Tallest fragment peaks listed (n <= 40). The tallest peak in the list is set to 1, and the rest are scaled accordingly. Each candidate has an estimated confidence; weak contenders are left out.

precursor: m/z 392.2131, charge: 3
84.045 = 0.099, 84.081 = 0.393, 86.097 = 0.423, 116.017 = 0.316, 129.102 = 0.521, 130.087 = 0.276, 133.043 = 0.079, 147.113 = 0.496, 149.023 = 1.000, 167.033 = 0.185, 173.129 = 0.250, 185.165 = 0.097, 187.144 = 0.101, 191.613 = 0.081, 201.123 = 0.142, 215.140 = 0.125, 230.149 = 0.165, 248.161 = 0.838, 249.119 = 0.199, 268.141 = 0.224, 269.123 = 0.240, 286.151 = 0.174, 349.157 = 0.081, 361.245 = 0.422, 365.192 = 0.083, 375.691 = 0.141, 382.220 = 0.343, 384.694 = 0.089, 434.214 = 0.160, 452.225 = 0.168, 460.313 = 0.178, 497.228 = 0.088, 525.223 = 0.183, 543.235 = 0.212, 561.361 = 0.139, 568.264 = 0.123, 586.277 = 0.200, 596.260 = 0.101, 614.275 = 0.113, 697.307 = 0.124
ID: ERPC[+57.0215]ATVITK [confident]
PTMs: carbamidomethylation on C4; Formula: C49H87N15O16S; Error: -0.1 ppm; Explained intensity: 68%; Cleavages seen: 7 of 9; Measured neutral mass: 1173.617 Da
Peak annotations: {"immonium E-H2O": 84.045, "immonium K-NH3": 84.081, "immonium L/I": 86.097, "y1-H2O": 129.102, "y1-NH3": 130.087, "immonium C(cam)": 133.043, "y1": 147.113, "int TV-CO": 173.129, "int IT-CO": 187.144, "int TV": 201.123, "int IT": 215.140, "y2-H2O": 230.149, "y2": 248.161, "b2-H2O": 268.141, "b2-NH3": 269.123, "b2": 286.151, "b6-H2O^2": 349.157, "y3": 361.245, "b3-H2O": 365.192, "y4": 460.313, "b4-H2O": 525.223, "b4": 543.235, "y5": 561.361, "a5": 586.277, "b5-H2O": 596.260, "b5": 614.275, "b6-H2O": 697.307}

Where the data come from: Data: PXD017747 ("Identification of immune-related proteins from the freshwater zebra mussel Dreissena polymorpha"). Biological source: Dreissena polymorpha. Digested with trypsin. Instrument of acquisition: Q Exactive HF.